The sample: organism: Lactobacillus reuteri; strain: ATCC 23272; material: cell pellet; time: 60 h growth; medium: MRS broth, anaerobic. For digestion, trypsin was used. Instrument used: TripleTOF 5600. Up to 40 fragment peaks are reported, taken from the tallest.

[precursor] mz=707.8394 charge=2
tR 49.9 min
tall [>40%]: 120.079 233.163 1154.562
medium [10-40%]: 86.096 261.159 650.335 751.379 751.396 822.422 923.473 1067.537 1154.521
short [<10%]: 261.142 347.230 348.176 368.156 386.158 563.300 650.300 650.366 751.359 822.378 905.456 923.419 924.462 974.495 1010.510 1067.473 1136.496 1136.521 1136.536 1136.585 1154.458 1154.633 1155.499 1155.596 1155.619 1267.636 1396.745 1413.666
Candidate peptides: {"FLSGSTATSSETVK": "99%"}
PTMs: none
Formula: C60H99N15O24
Calculated mass: 1413.6987 Da
Precursor error: -24.4 ppm
Intensity explained: 69%
Cleavages seen: 10 of 13
Organism: Limosilactobacillus reuteri
Explained peaks: 233.16 a2, 1154.56 y12, 120.08 immonium F, 261.16 b2, 86.10 immonium L/I, 822.42 y8, 1067.54 y11, 923.47 y9, 650.34 y6, 751.38 y7, 563.30 y5, 1010.51 y10, 924.46 y9 iso1, 1136.54 y12-18, 905.46 y9-18, 1267.64 y13, 347.23 y3